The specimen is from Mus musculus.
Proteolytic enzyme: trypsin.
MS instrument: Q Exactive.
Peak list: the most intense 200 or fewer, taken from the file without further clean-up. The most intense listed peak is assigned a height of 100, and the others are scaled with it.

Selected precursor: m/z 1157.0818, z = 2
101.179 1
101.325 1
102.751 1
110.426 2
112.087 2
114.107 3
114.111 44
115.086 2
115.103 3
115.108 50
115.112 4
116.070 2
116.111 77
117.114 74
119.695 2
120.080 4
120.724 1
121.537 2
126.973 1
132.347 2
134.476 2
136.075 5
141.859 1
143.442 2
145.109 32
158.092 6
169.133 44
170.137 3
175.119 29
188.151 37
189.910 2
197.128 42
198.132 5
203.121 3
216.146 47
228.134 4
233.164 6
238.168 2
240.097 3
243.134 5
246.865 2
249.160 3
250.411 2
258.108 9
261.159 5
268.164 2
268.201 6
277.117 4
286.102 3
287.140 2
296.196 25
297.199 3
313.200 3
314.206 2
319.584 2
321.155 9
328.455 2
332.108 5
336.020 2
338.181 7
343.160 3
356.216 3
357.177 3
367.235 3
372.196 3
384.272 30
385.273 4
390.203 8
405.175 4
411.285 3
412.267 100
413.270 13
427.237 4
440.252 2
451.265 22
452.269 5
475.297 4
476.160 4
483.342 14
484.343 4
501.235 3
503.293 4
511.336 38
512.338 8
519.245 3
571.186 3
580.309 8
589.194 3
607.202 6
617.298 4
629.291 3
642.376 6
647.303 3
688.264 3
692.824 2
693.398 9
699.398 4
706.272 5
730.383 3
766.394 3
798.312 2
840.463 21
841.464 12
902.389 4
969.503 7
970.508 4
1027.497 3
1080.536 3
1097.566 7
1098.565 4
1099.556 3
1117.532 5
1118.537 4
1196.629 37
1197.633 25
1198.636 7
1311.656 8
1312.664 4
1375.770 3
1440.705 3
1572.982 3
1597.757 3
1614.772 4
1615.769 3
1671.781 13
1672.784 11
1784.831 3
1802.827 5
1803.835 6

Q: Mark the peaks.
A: 412.267: b3, 116.111: tag reporter, 117.114: tag reporter, 115.108: tag reporter, 216.146: b1, 114.111: tag reporter, 169.133: internal PV-28, 197.128: internal PV, 511.336: b4, 1196.629: y9, 188.151: a1, 145.109: whole tag, 384.272: a3, 175.119: y1, 296.196: internal PVV, 1197.633: y9 M+1, 451.265: y3, 840.463: y6, 483.342: a4, 413.270: b3 M+1, 1671.781: y14, 841.464: y6 M+1, 1672.784: y14 M+1, 321.155: y2-17, 693.398: y5, 258.108: internal QE, 1311.656: y10, 390.203: internal EFL, 512.338: b4 M+1, 580.309: y4, 1097.566: y8, 969.503: y7, 1198.636: y9 M+2, 338.181: y2, 1803.835: y15 M+1, 642.376: b5, 233.164: internal FL-28, 158.092: y1-17, 1117.532: b10, 1802.827: y15, 243.134: internal LE, 332.108: internal SED, 198.132: internal PV M+1, 261.159: internal FL, 136.075: Imm-Y, 452.269: y3 M+1, 970.508: y7 M+1, 484.343: a4 M+1, 1118.537: b10 M+1, 115.112: tag reporter, 120.080: Imm-F, 699.398: b6, 277.117: internal EF, 385.273: a3 M+1, 1312.664: y10 M+1, 1098.565: y8 M+1, 1614.772: y13, 228.134: internal VQ, 427.237: internal PVVM, 405.175: internal QEF, 297.199: internal PVV M+1, 1440.705: y11, 115.103: tag reporter, 519.245: internal EFLE, 170.137: internal PV-28 M+1, 313.200: b2, 356.216: internal LEI, 114.107: tag reporter, 1080.536: y8-17, 343.160: internal DVQ, 1615.769: y13 M+1, 357.177: internal VQE, 1784.831: y15-18, 240.097: internal QE-18, 112.087: Imm-R-17

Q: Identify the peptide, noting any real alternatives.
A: (itraq4)-APVVMGSSEDVQEFLEIYR
Match confidence: 99%
Could also be: -